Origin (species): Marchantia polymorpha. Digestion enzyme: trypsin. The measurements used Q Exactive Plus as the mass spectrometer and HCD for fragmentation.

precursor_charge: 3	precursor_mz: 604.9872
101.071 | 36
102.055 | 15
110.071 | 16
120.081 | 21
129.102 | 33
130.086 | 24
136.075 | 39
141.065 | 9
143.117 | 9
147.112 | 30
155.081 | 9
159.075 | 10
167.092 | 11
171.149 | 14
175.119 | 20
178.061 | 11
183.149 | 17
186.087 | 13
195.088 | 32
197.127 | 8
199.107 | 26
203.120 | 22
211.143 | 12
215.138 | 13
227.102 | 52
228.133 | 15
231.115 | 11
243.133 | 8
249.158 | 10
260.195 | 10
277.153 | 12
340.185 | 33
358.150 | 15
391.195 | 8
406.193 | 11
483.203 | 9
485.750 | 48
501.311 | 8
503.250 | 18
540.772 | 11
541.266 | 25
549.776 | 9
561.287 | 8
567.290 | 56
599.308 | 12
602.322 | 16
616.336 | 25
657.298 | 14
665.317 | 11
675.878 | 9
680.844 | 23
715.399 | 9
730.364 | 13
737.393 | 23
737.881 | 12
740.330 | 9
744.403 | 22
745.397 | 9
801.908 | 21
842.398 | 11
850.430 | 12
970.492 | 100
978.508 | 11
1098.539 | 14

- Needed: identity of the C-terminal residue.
  Lysine, K.

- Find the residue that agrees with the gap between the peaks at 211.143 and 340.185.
  The residue matching the gap of 129.042 is glutamate (E), residue mass 129.043.

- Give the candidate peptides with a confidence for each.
  LPEIYVQPEQDRPTK
Reliability: high

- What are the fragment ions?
  147.112 y_1 | 501.311 y_4 | 744.403 y_6 | 970.492 y_8 | 485.750 y_8(2+) | 1098.539 y_9 | 549.776 y_9(2+) | 599.308 y_10(2+) | 680.844 y_11(2+) | 737.393 y_12(2+) | 801.908 y_13(2+) | 850.430 y_14(2+) | 567.290 y_14(3+) | 211.143 b_2 | 340.185 b_3 | 616.336 b_5 | 715.399 b_6 | 129.102 y_1-H2O | 130.086 y_1-NH3 | 540.772 y_9-H2O(2+) | 541.266 y_9-NH3(2+) | 183.149 a_2 | 199.107 internal PT | 215.138 internal EI-CO | 227.102 internal PE | 228.133 internal VQ | 243.133 internal EI | 249.158 internal IY-CO | 277.153 internal IY | 391.195 internal YVQ | 406.193 internal EIY | 503.250 internal PEIY | 101.071 Q immonium | 102.055 E immonium | 136.075 Y immonium